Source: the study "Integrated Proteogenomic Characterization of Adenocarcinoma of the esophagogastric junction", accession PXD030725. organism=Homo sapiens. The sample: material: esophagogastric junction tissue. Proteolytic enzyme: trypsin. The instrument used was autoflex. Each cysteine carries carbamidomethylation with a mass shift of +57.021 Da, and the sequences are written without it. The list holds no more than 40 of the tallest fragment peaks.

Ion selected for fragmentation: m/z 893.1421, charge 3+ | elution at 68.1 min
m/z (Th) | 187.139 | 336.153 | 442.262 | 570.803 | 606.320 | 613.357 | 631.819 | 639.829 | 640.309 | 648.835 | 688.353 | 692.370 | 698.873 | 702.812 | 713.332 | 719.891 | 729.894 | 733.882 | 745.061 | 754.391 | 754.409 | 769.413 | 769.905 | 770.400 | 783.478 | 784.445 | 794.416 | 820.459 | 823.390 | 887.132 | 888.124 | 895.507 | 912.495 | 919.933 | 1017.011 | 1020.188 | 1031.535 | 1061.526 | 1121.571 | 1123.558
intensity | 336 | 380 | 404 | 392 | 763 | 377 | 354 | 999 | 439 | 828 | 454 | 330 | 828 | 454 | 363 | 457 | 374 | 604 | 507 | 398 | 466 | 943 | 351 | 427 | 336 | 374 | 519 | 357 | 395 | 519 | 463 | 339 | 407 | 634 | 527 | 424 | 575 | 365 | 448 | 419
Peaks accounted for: y10^2 at 570.803; y11^2 at 606.320; b13-H2O^2 at 639.829; b13^2 at 648.835; b15^2 at 733.882; b16^2 at 769.413; y15^2 at 770.400; precursor-H2O^3 at 887.132; y8 at 912.495; y20^2 at 1031.535; b11-NH3 at 1121.571; y10-NH3 at 1123.558
Best hit: LGQFLGHQSAVSAVAAVEEHVVSVSR 60%
Observed mass: 2676.404 Da